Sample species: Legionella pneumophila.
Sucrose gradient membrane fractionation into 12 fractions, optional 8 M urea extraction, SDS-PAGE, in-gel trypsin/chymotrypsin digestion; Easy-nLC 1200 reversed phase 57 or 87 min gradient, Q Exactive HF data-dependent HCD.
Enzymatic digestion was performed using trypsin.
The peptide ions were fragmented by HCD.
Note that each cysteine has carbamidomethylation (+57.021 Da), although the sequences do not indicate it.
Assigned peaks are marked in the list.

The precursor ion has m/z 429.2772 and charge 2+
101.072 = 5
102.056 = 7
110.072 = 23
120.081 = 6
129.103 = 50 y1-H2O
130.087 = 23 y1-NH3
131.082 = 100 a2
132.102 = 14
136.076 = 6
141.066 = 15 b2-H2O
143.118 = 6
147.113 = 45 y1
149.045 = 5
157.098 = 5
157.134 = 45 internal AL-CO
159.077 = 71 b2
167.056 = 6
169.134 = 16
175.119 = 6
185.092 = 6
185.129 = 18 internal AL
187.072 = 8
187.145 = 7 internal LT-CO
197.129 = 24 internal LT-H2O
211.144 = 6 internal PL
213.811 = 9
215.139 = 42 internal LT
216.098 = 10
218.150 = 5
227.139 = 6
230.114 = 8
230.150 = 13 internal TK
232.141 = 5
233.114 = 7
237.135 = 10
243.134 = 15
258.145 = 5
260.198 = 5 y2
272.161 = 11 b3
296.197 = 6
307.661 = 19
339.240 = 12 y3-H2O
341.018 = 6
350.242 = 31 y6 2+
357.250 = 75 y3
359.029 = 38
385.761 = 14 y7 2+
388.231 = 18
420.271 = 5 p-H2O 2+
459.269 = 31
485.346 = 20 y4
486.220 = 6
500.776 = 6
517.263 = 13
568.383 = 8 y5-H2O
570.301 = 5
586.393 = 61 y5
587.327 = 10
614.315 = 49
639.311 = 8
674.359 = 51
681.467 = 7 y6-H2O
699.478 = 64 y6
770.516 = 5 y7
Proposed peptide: SALTKPLK (very strong)
Mods: none
Theoretical neutral mass: 856.5382 Da
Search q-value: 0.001